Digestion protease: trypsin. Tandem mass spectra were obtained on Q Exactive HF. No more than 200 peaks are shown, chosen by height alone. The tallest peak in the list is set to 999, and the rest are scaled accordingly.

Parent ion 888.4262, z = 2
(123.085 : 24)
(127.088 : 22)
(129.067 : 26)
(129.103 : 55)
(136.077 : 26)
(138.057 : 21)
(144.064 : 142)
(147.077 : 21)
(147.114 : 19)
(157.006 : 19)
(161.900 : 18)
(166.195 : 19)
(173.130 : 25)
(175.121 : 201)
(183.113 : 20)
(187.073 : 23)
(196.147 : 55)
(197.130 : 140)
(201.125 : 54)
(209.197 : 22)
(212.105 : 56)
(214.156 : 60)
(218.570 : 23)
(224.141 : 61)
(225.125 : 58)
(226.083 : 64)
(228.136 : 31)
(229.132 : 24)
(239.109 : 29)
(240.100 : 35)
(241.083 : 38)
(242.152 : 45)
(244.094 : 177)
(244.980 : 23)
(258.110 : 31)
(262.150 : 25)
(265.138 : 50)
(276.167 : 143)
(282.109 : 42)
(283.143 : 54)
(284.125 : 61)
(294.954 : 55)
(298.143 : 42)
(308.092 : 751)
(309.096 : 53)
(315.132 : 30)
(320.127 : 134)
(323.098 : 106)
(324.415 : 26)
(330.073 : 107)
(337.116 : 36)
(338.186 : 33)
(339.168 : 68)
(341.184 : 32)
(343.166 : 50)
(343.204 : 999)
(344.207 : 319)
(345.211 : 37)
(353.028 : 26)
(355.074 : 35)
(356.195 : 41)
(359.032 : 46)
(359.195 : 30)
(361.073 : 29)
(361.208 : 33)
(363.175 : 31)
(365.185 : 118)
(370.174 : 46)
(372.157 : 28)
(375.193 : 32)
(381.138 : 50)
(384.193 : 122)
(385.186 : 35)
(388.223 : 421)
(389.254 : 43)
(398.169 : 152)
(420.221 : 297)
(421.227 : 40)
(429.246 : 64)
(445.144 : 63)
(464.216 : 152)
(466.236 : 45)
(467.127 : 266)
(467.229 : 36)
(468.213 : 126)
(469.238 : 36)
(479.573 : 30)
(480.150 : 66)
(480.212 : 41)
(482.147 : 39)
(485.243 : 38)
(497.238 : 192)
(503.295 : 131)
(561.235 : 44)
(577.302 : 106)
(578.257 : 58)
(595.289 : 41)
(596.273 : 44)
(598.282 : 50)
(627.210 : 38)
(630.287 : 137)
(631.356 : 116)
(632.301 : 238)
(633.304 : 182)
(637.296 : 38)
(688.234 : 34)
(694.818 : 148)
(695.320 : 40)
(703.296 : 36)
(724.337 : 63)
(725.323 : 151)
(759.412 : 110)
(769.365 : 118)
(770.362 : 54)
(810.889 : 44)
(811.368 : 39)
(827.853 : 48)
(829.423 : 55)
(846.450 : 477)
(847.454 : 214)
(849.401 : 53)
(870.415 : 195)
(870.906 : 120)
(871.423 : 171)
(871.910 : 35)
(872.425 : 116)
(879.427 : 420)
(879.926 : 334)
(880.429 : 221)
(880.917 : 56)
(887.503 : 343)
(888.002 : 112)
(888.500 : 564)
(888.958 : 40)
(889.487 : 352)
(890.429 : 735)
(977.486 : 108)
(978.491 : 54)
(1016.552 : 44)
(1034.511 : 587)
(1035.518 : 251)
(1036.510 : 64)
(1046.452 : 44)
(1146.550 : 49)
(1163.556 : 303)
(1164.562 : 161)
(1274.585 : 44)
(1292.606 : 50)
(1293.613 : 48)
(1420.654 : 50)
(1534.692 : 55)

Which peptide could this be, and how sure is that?
QLNEQEGMSQQNLTR, probability 99%

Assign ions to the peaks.
y1 = 175.121, y2 = 276.167, y3 = 389.254, y4 = 503.295, y5 = 631.356, y6 = 759.412, y7 = 846.450, y8 = 977.486, y9 = 1034.511, y10 = 1163.556, y12 = 1420.654, y13 = 1534.692, b2 = 242.152, b3 = 356.195, b4 = 485.243, y7-NH3 = 829.423, y11-NH3 = 1274.585, y11-H2O 2+ = 637.296, b2-H2O = 224.141, b2-NH3 = 225.125, b3-H2O = 338.186, b3-NH3 = 339.168, b4-H2O = 467.229, b4-NH3 = 468.213, b5-H2O = 595.289, b5-NH3 = 596.273, b6-H2O = 724.337, b6-NH3 = 725.323, a2 = 214.156, precursor-H2O 2+ = 879.427, internal-QEG = 315.132, internal-NEQ = 372.157, y7 13C = 847.454, precursor-H2O 2+ 13C = 879.926, precursor-H2O 2+ 13C2 = 880.429, y8 13C = 978.491, y9 13C = 1035.518, y10 13C = 1164.562

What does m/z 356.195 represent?
m/z 356.195 represents b3, namely the first 3 residues (QLN), charge 1+.